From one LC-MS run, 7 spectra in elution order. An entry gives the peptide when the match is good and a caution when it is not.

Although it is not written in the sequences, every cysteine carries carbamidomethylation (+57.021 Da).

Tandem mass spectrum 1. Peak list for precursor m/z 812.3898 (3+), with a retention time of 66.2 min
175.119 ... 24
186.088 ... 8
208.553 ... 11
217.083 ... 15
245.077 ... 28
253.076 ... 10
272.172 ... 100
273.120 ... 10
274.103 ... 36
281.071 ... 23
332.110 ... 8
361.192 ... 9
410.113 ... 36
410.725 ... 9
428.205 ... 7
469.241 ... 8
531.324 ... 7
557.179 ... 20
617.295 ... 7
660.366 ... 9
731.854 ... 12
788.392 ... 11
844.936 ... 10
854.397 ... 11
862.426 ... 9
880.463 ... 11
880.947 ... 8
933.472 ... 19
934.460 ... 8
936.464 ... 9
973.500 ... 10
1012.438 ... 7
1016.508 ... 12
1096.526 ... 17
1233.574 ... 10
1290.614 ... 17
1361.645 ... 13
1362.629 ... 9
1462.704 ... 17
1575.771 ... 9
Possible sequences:
1) SADESGQALLTAGHYASDEVREK with an M+1 precursor [high, 90%]
Chemical formula: C101H160N30O40
Fragment annotation: b3 (274.103); y8 (933.472); y13 (1462.704); y9 (1096.526); y11 (1290.614); y12 (1361.645); y13++ (731.854); y19++ (1016.508); y14++ (788.392); y16++ (880.463); y10 (1233.574); y15++ (844.936); int SGQ (273.120); y14 (1575.771); y5 (660.366); y7 (862.426); int DES (332.110); y10++ (617.295); y4 (531.324)

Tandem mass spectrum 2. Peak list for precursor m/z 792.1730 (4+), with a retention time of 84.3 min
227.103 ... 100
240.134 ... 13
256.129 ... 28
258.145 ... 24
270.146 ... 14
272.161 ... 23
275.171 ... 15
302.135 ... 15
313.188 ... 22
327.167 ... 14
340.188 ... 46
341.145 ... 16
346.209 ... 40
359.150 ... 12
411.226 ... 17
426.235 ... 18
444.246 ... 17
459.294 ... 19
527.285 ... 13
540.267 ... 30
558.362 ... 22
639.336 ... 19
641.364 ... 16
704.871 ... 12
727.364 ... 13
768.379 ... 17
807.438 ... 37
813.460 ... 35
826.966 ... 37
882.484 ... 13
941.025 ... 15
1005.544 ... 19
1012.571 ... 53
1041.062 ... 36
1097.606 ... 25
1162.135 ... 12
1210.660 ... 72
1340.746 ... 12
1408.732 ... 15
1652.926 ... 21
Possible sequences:
1) AETGLSSVPEIAEVEPSKKAEPELDVIAQK with an M+1 precursor [very high, 99%]
Chemical formula: C138H230N34O50
Fragment annotation: int PE (227.103); y22++ (1210.660); y9 (1012.571); int PEI (340.188); y3 (346.209); y22+++ (807.438); y15++ (826.966); y19++ (1041.062); int PEIAE (540.267); y20++ (1097.606); y2-NH3 (258.145); int TGL (272.161); int PSK (313.188); y5 (558.362); y15 (1652.926); y4 (459.294); int PEIAEV (639.336); y18++ (1005.544); int KAEP (426.235); int PEIA (411.226); int PSKKAE (641.364); b4-H2O (341.145); y2 (275.171); b3 (302.135); y17++ (941.025); b8-H2O (727.364); y16-H2O++ (882.484); y12 (1340.746); y21++ (1162.135)

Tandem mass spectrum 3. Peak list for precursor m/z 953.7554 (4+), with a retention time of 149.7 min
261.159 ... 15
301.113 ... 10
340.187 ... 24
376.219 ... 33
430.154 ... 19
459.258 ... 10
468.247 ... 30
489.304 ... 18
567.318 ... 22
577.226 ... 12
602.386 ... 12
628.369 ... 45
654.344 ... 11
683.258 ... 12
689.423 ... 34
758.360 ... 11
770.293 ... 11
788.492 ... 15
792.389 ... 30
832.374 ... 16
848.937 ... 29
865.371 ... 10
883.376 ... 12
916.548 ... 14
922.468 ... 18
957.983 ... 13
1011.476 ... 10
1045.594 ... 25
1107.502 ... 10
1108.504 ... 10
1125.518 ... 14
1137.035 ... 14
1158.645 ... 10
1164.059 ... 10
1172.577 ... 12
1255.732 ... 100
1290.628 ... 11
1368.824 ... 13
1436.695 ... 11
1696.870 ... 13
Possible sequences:
1) DSEDVHSLKNPTLFIFAENDAVIPLEQVSLLTQK with an M+1 precursor [high, 95%]
Chemical formula: C171H272N42O56
Fragment annotation: y11 (1255.732); y11++ (628.369); y6 (689.423); y3 (376.219); int PLEQ (468.247); b14++ (792.389); b15++ (848.937); y9 (1045.594); int PLE (340.187); int PLEQV (567.318); int AEND (430.154); b16++ (922.468); y4 (489.304); int LF (261.159); y7 (788.492); b10 (1125.518); b20++ (1137.035); y8 (916.548); b15 (1696.870); y12 (1368.824); b17++ (957.983); b6 (683.258); b21++ (1172.577); b8 (883.376); y5 (602.386); b13 (1436.695); b7 (770.293); b20+++ (758.360); int PLEQVS (654.344); int NDA (301.113); b10-NH3 (1108.504); b8-H2O (865.371); b10-H2O (1107.502); int PTLF (459.258); b21-NH3++ (1164.059); b9 (1011.476)

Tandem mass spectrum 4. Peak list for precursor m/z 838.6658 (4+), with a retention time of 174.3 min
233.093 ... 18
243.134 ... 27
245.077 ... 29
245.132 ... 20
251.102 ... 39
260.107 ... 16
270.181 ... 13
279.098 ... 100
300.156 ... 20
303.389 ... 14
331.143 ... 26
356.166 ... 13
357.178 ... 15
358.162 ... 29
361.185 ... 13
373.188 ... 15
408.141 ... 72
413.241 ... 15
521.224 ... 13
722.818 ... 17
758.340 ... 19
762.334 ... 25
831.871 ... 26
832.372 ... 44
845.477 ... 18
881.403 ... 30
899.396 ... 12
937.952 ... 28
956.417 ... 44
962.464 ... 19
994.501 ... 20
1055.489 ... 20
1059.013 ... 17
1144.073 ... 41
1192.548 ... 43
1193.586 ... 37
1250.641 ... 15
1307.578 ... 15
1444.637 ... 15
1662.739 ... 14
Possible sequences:
1) YDELAQMLVGLELLVFAHDHVGHGQSEGER with an M+2 precursor [high, 95%]
Chemical formula: C147H225N41O47S
Fragment annotation: b2 (279.098); b3 (408.141); y15++ isotope (832.372); y9 (956.417); y11 (1192.548); y21++ (1144.073); a2 (251.102); y22++ (1193.586); y16++ (881.403); int DE (245.077); int DEL (358.162); y17++ (937.952); int EL (243.134); y15++ (831.871); int AQM (331.143); y7 (762.334); y18++ (994.501); y10 (1055.489); int GLE (300.156); int ML (245.132); y14++ (758.340); y13++ (722.818); y19++ (1059.013); int QM (260.107); y12 (1307.578); y13 (1444.637); int GLEL (413.241); y15 (1662.739); int LVG (270.181); b4 (521.224); y3 (361.185); y8 (899.396)

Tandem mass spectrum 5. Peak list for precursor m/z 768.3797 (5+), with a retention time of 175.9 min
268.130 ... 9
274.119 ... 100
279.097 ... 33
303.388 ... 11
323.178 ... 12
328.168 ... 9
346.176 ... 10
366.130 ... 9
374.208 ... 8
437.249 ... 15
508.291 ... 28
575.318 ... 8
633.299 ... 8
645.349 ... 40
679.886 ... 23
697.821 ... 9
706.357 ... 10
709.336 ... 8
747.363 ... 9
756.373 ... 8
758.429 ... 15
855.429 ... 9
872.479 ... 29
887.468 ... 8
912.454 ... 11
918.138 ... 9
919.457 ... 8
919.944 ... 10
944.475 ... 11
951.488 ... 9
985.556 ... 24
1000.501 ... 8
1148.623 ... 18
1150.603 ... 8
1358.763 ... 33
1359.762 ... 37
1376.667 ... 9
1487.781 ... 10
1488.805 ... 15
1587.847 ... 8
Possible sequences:
1) AM(ox)YEMPTLEHDLEQLYQELQPLYLNLHAYVR with an M+1 precursor [low, 50%]
2) AMYEM(ox)PTLEHDLEQLYQELQ(deam)PLYLNLHAYVR [very low, 15%]
3) AM(ox)YEMPTLEHDLEQLYQELQ(deam)PLYLNLHAYVR [very low, 10%]
4) AM(ox)YEMPTLEHDLEQ(deam)LYQELQPLYLNLHAYVR [very low, 5%]
Fragment annotation, taking the likeliest candidate: y5 (645.349); y11 isotope (1359.762); y11 (1358.763); y7 (872.479); y4 (508.291); y8 (985.556); y11++ (679.886); y9 (1148.623); y6 (758.429); y3 (437.249); y5++ (323.178); int PLY (374.208)

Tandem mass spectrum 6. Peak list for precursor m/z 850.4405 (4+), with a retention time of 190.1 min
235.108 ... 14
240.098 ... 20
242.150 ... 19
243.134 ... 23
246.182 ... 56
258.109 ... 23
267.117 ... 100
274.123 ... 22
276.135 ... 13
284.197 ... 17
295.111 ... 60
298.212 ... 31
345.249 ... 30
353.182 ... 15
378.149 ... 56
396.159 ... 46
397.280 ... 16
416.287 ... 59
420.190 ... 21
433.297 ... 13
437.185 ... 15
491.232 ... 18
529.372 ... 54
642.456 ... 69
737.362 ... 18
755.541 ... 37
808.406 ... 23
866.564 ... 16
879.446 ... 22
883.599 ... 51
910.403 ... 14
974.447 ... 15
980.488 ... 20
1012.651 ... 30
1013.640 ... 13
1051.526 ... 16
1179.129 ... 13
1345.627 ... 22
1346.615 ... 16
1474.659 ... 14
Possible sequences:
1) YMTISGFQIEETIDRETSGNLEQLLLAVVK with an M+1 precursor [low, 45%]
2) YMTISGFQ(deam)IEETIDRETSGNLEQLLLAVVK [very low, 20%]
3) YMTISGFQIEETIDRETSGN(deam)LEQLLLAVVK [very low, 10%]
Fragment annotation, taking the likeliest candidate: a2 (267.117); y6 (642.456); b2 (295.111); y4 (416.287); b3-H2O (378.149); y2 (246.182); y5 (529.372); y8 (883.599); b3 (396.159); y7 (755.541); int LLA (298.212); y3 (345.249); y9 (1012.651); int EQ (258.109); int IE (243.134); int SGFQ (420.190); int EQ-H2O (240.098); int QI (242.150); b4-H2O (491.232); int LAV (284.197); int LLAV (397.280); y8-NH3 (866.564); y21++ (1179.129); int FQ (276.135)

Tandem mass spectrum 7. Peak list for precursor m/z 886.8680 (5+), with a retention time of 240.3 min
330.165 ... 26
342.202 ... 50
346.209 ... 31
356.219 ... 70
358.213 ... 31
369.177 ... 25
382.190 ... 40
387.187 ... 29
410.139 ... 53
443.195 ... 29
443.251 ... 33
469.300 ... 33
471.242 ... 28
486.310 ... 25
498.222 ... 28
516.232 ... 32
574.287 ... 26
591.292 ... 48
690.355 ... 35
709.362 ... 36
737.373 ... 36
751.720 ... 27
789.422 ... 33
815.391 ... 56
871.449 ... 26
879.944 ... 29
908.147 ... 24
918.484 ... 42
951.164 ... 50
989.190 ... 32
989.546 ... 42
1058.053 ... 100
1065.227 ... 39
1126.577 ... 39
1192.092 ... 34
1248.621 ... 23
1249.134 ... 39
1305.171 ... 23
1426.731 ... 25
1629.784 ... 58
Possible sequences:
1) TLIDMYVEGTLDLLELIIMHPFLKPDDQQKEVVNMAQK with an M+2 precursor [high, 90%]
Chemical formula: C199H323N47O60S3
Fragment annotation: y18++ (1058.053); int LLE (356.219); y14 (1629.784); y14++ (815.391); int DMY (410.139); y24+++ (951.164); int LID (342.202); y5 (591.292); y8 (918.484); int IMH (382.190); y21++ isotope (1249.134); y19++ (1126.577); y12++ (709.362); y6 (690.355); y20++ (1192.092); b4 (443.251); int LLEL (469.300); y7 (789.422); y3 (346.209); int IIM (358.213); int VEGT (387.187); int DLLE (471.242); int TLD (330.165); b5 (574.287); y23+++ (908.147); y21++ (1248.621); y22++ (1305.171)

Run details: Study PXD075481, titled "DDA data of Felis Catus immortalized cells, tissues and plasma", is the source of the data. The sample derives from Felis catus. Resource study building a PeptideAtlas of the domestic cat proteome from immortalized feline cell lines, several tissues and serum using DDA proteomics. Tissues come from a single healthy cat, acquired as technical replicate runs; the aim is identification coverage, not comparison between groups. Conditions of this sample: material: brain tissue; health: healthy. Protein cleavage by trypsin. Which instrument and fragmentation? Q Exactive HF and HCD.